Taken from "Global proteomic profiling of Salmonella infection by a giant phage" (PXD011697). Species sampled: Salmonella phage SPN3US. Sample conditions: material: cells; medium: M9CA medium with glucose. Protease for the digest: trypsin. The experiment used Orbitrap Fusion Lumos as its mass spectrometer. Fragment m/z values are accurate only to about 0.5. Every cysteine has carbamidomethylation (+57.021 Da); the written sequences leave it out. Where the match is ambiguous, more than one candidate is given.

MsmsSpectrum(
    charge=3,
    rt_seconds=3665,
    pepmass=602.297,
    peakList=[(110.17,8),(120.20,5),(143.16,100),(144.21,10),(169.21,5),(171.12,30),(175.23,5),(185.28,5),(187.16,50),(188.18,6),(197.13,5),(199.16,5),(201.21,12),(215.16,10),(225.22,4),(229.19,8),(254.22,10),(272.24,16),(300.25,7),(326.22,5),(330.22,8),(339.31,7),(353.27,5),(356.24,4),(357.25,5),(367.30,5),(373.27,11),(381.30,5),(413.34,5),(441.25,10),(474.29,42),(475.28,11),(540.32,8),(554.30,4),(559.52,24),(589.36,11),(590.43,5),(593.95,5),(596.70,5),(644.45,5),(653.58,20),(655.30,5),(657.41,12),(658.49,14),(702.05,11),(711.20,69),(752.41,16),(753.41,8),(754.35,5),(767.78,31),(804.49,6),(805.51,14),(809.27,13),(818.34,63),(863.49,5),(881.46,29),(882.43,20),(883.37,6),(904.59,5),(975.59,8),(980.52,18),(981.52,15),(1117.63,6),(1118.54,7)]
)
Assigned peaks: 110.17 -> imm. H | 143.16 -> a2 | 171.12 -> b2 | 175.23 -> y1 | 187.16 -> y3^2 | 254.22 -> b3-H2O | 272.24 -> b3 | 356.24 -> y3-NH3 | 357.25 -> a4 | 367.30 -> b4-H2O | 373.27 -> y3 | 413.34 -> b8^2 | 441.25 -> y7^2 | 474.29 -> y4 | 475.28 -> y4 isotope | 559.52 -> y9^2 | 589.36 -> y5 | 590.43 -> y5 isotope | 593.95 -> y10-H2O^2 | 644.45 -> y11-H2O^2 | 653.58 -> y11^2 | 657.41 -> b12-H2O^2 | 702.05 -> y12-H2O^2 | 711.20 -> y12^2 | 752.41 -> y6 | 753.41 -> y6 isotope | 767.78 -> y13^2 | 818.34 -> y14^2 | 863.49 -> y7-H2O | 881.46 -> y7 | 882.43 -> y7 isotope | 980.52 -> y8 | 1117.63 -> y9
Candidate: GITIN[Deamidated]TSHVEYDTPTR (confidence 90%)
Calculated mass: 1803.8639 Da; Bonds covered: 12 of 15; Observed mass: 1803.869 Da; Order not shown by the fragments: G1-I2, T6-S7, P14-T15